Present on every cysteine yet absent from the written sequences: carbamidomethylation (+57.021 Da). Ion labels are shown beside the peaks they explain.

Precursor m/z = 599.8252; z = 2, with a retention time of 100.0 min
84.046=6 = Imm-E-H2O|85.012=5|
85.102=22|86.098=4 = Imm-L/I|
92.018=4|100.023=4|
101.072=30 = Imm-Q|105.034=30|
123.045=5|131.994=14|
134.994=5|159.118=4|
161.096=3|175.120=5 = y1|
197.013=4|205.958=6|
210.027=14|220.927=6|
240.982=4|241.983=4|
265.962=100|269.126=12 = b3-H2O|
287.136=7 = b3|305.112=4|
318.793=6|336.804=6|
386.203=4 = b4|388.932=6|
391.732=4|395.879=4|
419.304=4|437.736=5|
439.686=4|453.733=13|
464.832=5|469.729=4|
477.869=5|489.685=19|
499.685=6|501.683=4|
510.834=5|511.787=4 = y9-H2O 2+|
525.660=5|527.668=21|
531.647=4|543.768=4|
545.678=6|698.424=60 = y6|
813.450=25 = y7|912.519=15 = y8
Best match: ASQVDPLEALR [highly likely, 90%]
Modified residues: none
Molecular formula: C51H87N15O18
Calculated monoisotopic mass: 1197.6354 Da
Bonds covered: 4 of 10
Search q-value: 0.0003
Observed mass: 1197.636 Da
Order taken from the database: A1-Q3, P6-L10

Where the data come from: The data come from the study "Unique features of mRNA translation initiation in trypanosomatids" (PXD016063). The study covers Leishmania tarentolae and Trypanosoma cruzi strain CL Brener. The protein sample was treated with trypsin for digestion. These spectra were measured on Q Exactive.